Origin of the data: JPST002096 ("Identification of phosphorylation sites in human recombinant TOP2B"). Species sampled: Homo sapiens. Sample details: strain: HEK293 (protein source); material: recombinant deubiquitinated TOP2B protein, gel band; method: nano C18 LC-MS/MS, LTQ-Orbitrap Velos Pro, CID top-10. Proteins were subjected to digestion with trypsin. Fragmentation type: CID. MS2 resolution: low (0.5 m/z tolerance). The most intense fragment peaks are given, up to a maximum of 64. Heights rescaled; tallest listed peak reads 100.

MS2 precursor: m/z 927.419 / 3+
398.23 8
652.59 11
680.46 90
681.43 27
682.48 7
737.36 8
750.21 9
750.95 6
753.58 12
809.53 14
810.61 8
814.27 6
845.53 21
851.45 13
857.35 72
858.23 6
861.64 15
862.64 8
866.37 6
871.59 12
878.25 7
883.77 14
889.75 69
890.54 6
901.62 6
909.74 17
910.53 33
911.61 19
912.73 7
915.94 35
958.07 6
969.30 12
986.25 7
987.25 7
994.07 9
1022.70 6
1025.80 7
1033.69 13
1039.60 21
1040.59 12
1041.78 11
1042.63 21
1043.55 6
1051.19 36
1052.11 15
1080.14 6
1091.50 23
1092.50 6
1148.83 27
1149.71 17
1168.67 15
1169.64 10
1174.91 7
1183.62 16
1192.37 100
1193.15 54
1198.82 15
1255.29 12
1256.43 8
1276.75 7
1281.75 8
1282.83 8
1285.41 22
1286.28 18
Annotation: 398.23: b3 | 680.46: y6 | 681.43: y6 M+1 | 750.21: b13²⁺ | 753.58: y13²⁺ | 809.53: y7 | 810.61: y7 M+1 | 857.35: y22³⁺ | 861.64: y15²⁺ | 871.59: b15²⁺ | 889.75: y23³⁺ | 910.53: y8 | 911.61: y8 M+1 | 969.30: y17²⁺ | 1033.69: y18²⁺ | 1039.60: y9 | 1040.59: y9 M+1 | 1051.19: b18²⁺ | 1091.50: y19²⁺ | 1148.83: y20²⁺ or b20²⁺ | 1168.67: y10 | 1169.64: y10 M+1 | 1192.37: y21²⁺ | 1198.82: b21²⁺ | 1255.29: b22²⁺ | 1281.75: y11 | 1282.83: y11 M+1 | 1285.41: y22²⁺
Likeliest peptide: NPWSDDESKSESDLEETEPVVIPR, carrying a sodium ion in place of a proton (+21.982 Da) at an undetermined site
How sure: 90%
Source protein: DNA topoisomerase 2-beta (TOP2B, Q02880)
Residues: 1333-1356